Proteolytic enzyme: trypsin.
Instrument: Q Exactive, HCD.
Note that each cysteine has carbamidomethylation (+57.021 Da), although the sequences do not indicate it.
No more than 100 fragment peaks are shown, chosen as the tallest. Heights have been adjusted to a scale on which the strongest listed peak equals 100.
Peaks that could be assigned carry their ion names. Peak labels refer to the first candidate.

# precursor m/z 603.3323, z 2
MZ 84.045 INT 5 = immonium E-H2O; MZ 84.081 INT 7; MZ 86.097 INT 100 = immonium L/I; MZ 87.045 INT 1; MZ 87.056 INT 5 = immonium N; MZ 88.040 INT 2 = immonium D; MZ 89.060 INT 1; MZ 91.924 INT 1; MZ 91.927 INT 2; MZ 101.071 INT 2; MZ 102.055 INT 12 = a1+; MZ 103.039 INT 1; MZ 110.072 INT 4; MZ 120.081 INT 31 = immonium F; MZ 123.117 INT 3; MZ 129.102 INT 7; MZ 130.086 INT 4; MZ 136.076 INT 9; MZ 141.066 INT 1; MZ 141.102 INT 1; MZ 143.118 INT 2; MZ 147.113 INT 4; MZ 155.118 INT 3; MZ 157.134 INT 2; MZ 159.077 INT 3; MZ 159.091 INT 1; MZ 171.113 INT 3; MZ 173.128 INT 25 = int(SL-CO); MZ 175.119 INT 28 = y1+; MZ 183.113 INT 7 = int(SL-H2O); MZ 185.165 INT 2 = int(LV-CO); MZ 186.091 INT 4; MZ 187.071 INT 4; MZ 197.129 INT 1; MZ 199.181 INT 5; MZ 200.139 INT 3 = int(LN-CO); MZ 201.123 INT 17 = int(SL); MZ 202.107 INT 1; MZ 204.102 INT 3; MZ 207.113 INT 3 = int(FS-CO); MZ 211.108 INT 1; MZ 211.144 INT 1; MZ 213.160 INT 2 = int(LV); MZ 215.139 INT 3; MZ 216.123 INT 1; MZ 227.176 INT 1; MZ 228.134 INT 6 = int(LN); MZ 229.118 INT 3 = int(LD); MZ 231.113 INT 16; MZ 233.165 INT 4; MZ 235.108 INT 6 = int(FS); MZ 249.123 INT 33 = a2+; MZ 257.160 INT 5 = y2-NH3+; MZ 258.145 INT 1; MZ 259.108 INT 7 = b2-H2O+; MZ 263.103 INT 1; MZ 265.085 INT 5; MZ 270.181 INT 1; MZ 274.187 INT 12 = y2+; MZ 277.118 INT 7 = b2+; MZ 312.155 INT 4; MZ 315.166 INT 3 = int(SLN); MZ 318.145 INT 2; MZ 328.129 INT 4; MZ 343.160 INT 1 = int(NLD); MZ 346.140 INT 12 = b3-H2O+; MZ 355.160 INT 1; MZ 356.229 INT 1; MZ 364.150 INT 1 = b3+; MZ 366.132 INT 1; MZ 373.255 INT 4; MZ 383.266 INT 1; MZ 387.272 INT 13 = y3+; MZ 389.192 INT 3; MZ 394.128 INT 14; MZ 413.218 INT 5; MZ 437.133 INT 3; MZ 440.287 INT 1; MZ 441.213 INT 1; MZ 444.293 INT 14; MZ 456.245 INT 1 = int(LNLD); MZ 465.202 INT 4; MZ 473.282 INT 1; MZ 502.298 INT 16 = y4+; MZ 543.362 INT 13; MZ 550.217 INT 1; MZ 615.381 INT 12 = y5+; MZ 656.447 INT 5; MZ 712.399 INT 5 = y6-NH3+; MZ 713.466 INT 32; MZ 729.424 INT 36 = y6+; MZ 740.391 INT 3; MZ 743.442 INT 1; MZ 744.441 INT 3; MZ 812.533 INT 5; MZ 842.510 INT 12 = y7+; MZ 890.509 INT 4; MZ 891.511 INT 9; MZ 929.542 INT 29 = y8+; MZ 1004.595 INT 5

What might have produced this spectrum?
EFSLNLDLVR
Confidence: 0.99

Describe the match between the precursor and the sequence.
Error in ppm: +4.0 (calculated m/z 603.3299).

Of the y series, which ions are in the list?
y1, y2, y3, y4, y5, y6, y7 and y8.